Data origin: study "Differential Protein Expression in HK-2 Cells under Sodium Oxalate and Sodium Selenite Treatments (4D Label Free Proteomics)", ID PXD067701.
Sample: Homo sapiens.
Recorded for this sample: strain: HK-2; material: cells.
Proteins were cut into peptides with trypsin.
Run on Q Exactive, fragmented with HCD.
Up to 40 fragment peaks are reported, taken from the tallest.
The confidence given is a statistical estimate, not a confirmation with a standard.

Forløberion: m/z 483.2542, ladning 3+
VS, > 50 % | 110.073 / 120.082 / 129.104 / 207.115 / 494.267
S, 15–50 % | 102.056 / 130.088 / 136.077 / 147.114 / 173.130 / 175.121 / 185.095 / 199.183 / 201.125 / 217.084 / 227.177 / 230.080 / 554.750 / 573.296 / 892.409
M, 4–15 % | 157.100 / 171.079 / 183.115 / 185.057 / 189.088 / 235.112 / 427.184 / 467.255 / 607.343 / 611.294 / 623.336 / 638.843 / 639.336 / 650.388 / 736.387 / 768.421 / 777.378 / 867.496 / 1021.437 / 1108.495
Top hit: LLLSEDEEDTKR
P(correct): 0.99
Lower-ranked matches: none
PTMs: none
Elemental formula: C60H102N16O25
Theoretical neutral mass: 1446.7202 Da
Precursor error: +14.2 ppm
Matched intensity: 21%
Backbone bonds with an ion: 6 of 11
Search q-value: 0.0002
Specificity: one end was not made by the enzyme
Peak assignments: 175.121 is y1+, 777.378 is y6+, 892.409 is y7+, 1021.437 is y8+, 1108.495 is y9+, 554.750 is y9++, 611.294 is y10++, 227.177 is b2+, 199.183 is a2+, 102.056 is immonium E